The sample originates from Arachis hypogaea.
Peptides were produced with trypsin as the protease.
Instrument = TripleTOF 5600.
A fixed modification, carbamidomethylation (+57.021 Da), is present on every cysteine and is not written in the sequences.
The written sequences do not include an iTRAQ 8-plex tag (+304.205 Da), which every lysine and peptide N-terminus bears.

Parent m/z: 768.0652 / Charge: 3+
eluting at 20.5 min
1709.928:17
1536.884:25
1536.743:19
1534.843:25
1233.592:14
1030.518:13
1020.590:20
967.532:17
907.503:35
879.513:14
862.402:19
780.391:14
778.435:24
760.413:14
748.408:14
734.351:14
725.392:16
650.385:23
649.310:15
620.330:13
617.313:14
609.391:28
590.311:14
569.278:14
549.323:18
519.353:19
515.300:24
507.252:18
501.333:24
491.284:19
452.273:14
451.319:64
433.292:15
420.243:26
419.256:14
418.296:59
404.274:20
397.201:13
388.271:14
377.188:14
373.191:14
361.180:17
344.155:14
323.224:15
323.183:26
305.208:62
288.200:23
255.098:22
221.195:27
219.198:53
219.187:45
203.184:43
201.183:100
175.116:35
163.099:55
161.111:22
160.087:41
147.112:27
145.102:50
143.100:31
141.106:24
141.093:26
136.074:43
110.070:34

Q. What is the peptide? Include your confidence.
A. {"LTMQEIDNSNGSVSAK": 0.90}

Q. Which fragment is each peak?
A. y1 at 451.319 | b1 at 418.296 | b5 at 907.503 | y3 at 609.391 | b4 at 778.435 | b2-H2O at 501.333 | b3 at 650.385 | b6 at 1020.590 | b2 at 519.353

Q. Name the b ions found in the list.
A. b1, b2, b3, b4, b5 and b6.

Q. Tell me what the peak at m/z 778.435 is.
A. At m/z 778.435 the ion is b4, which denotes the first 4 residues (LTMQ), charge 1+.

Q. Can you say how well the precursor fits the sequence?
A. A theoretical m/z of 768.0771 puts the error at -15.5 ppm.

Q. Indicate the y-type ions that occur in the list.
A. y1 and y3.